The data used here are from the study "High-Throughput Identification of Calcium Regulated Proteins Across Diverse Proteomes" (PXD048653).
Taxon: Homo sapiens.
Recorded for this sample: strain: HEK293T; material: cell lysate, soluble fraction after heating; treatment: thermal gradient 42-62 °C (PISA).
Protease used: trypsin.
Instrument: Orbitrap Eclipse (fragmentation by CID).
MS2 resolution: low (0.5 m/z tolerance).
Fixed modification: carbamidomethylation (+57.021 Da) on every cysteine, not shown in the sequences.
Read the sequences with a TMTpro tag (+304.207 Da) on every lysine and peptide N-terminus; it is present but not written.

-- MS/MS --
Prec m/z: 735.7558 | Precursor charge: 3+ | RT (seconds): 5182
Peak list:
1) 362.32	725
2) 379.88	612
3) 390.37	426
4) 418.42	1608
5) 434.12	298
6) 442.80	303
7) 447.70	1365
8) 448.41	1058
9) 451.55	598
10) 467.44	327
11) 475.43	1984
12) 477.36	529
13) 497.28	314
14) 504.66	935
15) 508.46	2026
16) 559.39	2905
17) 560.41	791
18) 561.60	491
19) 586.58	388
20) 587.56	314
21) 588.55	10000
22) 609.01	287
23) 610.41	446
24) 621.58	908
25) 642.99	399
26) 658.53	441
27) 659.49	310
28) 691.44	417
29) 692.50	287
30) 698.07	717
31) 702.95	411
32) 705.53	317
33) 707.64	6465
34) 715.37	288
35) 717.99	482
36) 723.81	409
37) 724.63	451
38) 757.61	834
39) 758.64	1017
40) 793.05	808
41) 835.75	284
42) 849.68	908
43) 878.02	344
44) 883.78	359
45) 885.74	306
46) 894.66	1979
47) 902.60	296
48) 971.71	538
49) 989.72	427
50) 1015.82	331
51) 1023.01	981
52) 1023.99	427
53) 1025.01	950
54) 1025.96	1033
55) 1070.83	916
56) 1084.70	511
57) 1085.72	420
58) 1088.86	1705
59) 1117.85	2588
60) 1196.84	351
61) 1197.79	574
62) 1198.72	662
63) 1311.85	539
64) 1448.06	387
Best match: IPASQTSVPFDHLGK
ID confidence: near certain
Runners-up: none
Molecular formula: C88[13C]14H163N21[15N]4O28
Theoretical neutral mass: 2204.2450 Da
Explained intensity: 36%
Backbone bonds with an ion: 10 of 14
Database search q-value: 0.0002
Source protein: Casein kinase I isoform epsilon (CSNK1E, P49674)
Protein positions: 402-416
Protein's organism: Homo sapiens
Measured neutral mass: 2204.246 Da
Interpreted peaks: 379.88 is y4++, 390.37 is a1, 418.42 is b1, 451.55 is y1, 508.46 is y2, 559.39 is y7++, 586.58 is b3, 609.01 is y8++, 621.58 is y3, 702.95 is y10++, 724.63 is b11++, 758.64 is y4, 793.05 is b12++, 849.68 is b13++, 878.02 is b14++, 894.66 is y14++, 902.60 is b6, 971.71 is b7-H2O, 989.72 is b7, 1070.83 is b8-H2O, 1088.86 is b8, 1117.85 is y7